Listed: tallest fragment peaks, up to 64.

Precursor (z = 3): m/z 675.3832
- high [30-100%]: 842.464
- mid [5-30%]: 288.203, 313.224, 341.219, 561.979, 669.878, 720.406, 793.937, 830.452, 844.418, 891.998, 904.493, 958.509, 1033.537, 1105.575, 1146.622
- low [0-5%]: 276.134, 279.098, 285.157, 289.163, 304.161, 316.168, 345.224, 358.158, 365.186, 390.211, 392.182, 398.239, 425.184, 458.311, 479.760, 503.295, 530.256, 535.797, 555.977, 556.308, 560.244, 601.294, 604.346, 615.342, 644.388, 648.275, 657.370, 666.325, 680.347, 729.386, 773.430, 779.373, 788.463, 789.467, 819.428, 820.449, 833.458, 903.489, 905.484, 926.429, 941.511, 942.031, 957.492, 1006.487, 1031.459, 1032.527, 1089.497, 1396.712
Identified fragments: 288.203 [y2], 615.342 [y5], 669.878 [y11²⁺], 720.406 [y12²⁺], 793.937 [y13²⁺], 842.464 [y14²⁺], 891.998 [y15²⁺], 341.219 [b4], 833.458 [y14-H2O²⁺], 313.224 [a4]
Putative peptide: AAVVPFTPRPPLYPTELR
Estimated confidence: 0.90
Modifications: none
Precursor error: +1.1 ppm
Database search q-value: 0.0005
Protein: Sarcosine oxidase, beta subunit family protein (MXAN_3963, Q1D5D0)
Organism: Myxococcus xanthus

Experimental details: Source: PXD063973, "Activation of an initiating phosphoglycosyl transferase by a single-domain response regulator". organism=Myxococcus xanthus DK 1622. Conditions of this sample: strain: DK1622 background; material: cells. Proteolysis was carried out with trypsin. For these measurements the instrument was Orbitrap Exploris 480 and fragmentation was done by HCD.